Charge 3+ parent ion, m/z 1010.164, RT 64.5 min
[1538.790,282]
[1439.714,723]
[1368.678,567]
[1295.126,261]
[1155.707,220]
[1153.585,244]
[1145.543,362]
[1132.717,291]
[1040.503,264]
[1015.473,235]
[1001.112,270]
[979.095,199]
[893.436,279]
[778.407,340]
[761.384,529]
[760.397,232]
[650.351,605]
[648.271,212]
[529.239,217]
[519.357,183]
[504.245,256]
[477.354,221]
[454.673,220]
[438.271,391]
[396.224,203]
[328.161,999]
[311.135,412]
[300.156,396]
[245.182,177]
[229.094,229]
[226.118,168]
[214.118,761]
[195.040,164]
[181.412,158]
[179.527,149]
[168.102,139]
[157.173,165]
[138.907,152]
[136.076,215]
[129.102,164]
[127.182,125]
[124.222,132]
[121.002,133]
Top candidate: VNNIGEIAAAGADM[Oxidation]FVAGSAIFDQPDYKK
Conf.: 0.90
Modifications: oxidation on M14; Protein: Ribulose-phosphate 3-epimerase (rpe, P0AG09); Residues: 182-210; Protein's organism: Escherichia coli
Explained peaks: y1-H2O (129.102), Y immonium (136.076), b2 (214.118), int(QP) (226.118), int(NN) (229.094), int(IGE) (300.156), b3-NH3 (311.135), b3 (328.161), y3 (438.271), int(IFDQ) (504.245), y5 (650.351), y6-H2O (760.397), y6-NH3 (761.384), y6 (778.407), y7 (893.436), y8 (1040.503), y9 (1153.585), y12 (1368.678), y13 (1439.714), y14 (1538.790)

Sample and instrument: Taxonomy: Escherichia coli. Protease: trypsin. The mass spectrometer used for acquisition was Q Exactive.